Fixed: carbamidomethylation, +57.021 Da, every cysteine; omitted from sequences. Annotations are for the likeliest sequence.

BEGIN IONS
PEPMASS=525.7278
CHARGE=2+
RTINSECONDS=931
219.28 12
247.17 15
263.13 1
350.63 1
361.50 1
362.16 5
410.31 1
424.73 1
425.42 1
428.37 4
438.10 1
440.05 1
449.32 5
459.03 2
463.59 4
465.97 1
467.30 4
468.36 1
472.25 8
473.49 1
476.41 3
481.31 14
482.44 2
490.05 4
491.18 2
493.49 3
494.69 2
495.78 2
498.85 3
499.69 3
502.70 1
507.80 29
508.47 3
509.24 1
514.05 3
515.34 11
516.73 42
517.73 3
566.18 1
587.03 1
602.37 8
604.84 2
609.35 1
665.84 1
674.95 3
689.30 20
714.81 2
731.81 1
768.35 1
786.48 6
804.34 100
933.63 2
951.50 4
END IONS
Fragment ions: y9 (804.34); p-H2O 2+ (516.73); y8 (689.30); b2 (247.17); b10 2+ (481.31); a2 (219.28); y6 (515.34); b10-H2O 2+ (472.25); y7 (602.37); y9-H2O (786.48); b3 (362.16); b4 (449.32); y5 (428.37); y10 (951.50); y10-H2O 2+ (467.30); y10 2+ (476.41)
Rank 1: VFDSSSGHGSA [firm, 99%]
Calculated mass: 1049.4414 Da
Share of listed intensity explained: 74%
Bonds covered: 7 of 10
Source protein: Endo-xylogalacturonan hydrolase A like protein (BN1708_016733, A0A0G4MZM0)
Location: 288-298
Precursor neutral mass: 1049.441 Da
Termini: one end was not made by the enzyme

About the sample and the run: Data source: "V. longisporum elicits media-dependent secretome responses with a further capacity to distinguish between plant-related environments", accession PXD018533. This sample is of Verticillium longisporum origin. Sample details: strain: Vl43; material: culture supernatant (exoproteome); medium: simulated xylem medium; time: 4 days in test medium after 4 days pre-culture. Protease for the digest: trypsin. The mass spectrometer used was LTQ Orbitrap Velos, with CID as the fragmentation method. Fragment tolerance: 0.5 m/z.